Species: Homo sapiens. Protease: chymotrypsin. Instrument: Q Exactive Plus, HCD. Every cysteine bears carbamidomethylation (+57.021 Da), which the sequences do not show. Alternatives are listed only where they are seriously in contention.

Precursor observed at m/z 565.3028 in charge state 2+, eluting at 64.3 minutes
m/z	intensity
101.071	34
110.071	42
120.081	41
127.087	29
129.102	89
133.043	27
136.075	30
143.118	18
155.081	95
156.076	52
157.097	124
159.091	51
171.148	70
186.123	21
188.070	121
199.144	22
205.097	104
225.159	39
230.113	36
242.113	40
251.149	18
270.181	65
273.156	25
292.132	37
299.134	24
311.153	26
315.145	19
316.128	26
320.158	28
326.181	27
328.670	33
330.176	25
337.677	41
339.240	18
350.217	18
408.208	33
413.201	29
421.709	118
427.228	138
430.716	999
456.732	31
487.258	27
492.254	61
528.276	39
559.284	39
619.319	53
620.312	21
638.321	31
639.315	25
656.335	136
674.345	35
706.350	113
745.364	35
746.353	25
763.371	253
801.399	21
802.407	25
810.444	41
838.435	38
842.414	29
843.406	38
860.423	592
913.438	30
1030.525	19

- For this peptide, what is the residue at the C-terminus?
  Tryptophan, symbol W.

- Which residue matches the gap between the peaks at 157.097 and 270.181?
  Gap: 113.084 | Match: leucine or isoleucine (L/I) | Residue mass: 113.084

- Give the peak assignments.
  - 205.097: y1+ +W
- 619.319: y5+
- 706.350: y6+ +S
- 763.371: y7+ +G
- 860.423: y8+ +P
- 430.716: y8++
- 487.258: y9++ +L
- 1030.525: y10+ +G
- 157.097: b2+ +VG
- 270.181: b3+ +L
- 315.145: y2-H2O+
- 316.128: y2-NH3+
- 745.364: y7-H2O+
- 842.414: y8-H2O+
- 421.709: y8-H2O++
- 129.102: a2+
- 127.087: internal-PG-CO
- 155.081: internal-PG
- 186.123: internal-GK
- 230.113: internal-TQ
- 242.113: internal-PGS
- 273.156: internal-SGK
- 299.134: internal-PGSG
- 330.176: internal-GSGK
- 427.228: internal-PGSGK
- 528.276: internal-PGSGKT
- 101.071: immonium Q
- 159.091: immonium W

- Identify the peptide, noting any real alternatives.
  VGLPGSGKTQW, probability 99%

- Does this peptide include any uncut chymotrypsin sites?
  No missed sites.

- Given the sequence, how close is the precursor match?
  The deviation from the calculated m/z of 565.3037 is -1.5 ppm.

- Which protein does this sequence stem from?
  Heterogeneous nuclear ribonucleoprotein U-like protein 2 (HNRNPUL2, Q1KMD3), residues 458 to 468.